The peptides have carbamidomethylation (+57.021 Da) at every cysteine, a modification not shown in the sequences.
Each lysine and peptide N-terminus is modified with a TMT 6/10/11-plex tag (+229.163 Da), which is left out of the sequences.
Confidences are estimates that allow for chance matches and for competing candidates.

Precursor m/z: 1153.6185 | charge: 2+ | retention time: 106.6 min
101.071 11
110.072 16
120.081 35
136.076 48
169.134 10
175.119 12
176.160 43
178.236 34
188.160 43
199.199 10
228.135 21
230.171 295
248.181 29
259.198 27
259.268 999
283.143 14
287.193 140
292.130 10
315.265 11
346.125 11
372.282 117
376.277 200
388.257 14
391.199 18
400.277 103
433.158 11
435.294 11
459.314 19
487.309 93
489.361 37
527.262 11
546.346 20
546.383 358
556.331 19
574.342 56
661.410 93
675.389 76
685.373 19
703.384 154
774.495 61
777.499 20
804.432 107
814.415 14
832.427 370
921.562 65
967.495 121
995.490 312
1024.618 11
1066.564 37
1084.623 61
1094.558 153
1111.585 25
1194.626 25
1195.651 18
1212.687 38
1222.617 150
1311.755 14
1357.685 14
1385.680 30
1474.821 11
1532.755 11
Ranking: {"GISSEEYVQYFLDGLK": "very strong"}
Elemental formula: C101[13C]8H166N20[15N]2O32; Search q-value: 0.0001; From protein: Uncharacterized oxidoreductase DltE (dltE, P39577); Residues: 203-218; Species: Bacillus subtilis; Stretches of unproven order: none
Ions assigned:
| m/z | ion |
|---|---|
| 101.071 | immonium Q |
| 120.081 | immonium F |
| 136.076 | immonium Y |
| 228.135 | int. VQ |
| 230.171 | tag ion |
| 259.198 | a1 |
| 287.193 | b1 |
| 292.130 | int. QY |
| 346.125 | int. SEE |
| 372.282 | a2 |
| 376.277 | y1 |
| 391.199 | int. YVQ |
| 400.277 | b2 |
| 433.158 | int. SSEE |
| 459.314 | a3 |
| 487.309 | b3 |
| 489.361 | y2 |
| 546.346 | a4 |
| 546.383 | y3 |
| 556.331 | b4-H2O |
| 574.342 | b4 |
| 661.410 | y4 |
| 675.389 | a5 |
| 685.373 | b5-H2O |
| 703.384 | b5 |
| 774.495 | y5 |
| 804.432 | a6 |
| 814.415 | b6-H2O |
| 832.427 | b6 |
| 921.562 | y6 |
| 967.495 | a7 |
| 995.490 | b7 |
| 1066.564 | a8 |
| 1084.623 | y7 |
| 1094.558 | b8 |
| 1194.626 | a9 |
| 1195.651 | y8-NH3 |
| 1212.687 | y8 |
| 1222.617 | b9 |
| 1311.755 | y9 |
| 1357.685 | a10 |
| 1385.680 | b10 |
| 1474.821 | y10 |
| 1532.755 | b11 |

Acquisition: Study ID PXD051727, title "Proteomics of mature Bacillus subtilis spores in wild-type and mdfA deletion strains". Material from Bacillus subtilis PY79 was analysed. Experimental condition: strain: PY79; material: mature spores; extract: high pH reversed-phase peptide fraction; fraction: 5. Protein digestion was performed with trypsin. The data come from Orbitrap Fusion.